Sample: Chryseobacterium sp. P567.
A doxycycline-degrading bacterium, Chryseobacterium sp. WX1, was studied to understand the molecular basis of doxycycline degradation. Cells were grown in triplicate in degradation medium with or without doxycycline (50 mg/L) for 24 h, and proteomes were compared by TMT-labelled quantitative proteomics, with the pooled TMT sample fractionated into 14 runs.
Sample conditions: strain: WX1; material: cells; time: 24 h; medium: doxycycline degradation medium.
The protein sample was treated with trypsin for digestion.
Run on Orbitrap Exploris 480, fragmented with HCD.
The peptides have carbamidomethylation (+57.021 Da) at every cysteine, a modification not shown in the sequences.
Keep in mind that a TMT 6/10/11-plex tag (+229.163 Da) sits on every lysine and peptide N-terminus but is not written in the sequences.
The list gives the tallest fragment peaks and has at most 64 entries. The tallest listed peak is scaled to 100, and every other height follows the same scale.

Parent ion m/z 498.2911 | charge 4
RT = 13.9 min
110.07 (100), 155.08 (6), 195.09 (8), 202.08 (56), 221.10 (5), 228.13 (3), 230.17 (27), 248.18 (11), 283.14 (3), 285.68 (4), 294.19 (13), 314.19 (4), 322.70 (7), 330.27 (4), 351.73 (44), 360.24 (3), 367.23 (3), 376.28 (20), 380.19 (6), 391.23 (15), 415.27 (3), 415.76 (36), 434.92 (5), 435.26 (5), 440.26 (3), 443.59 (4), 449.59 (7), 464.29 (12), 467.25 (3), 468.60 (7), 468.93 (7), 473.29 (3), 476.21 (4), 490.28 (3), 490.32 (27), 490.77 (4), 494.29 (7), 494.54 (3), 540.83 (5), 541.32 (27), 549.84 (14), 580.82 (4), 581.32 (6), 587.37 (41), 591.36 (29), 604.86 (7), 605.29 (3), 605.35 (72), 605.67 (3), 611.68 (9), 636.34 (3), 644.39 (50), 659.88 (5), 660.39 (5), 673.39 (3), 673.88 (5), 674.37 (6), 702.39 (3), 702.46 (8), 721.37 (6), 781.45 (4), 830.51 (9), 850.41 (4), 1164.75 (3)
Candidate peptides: {"KN(+0.98)QPPGQHGPNK": "99%"}
Modified residues: deamidation on N2
Explained intensity: 71%
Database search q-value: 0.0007
Fragment ions: {"immonium H": 110.07, "b7 2+": 605.35, "y4": 644.39, "b2 2+": 351.73, "y3": 587.37, "b3 2+": 415.76, "b6 2+": 541.32, "tag ion": 230.17, "y2": 490.32, "y1": 376.28, "y5 2+": 391.23, "y3 2+": 294.19, "b4 2+": 464.29, "b3": 830.51, "b2": 702.46, "int HG": 195.09, "b9 3+ iso1": 468.93, "y4 2+": 322.70, "b9 3+": 468.60, "b8 3+": 449.59, "int QPPG": 380.19, "int PG": 155.08, "b8 2+": 673.88, "y4-NH3 2+": 314.19, "y5": 781.45, "y9 2+": 580.82, "y3-NH3 2+": 285.68, "y10-NH3 2+": 636.34, "b9 2+": 702.39, "y2-NH3": 473.29, "int PGQ": 283.14}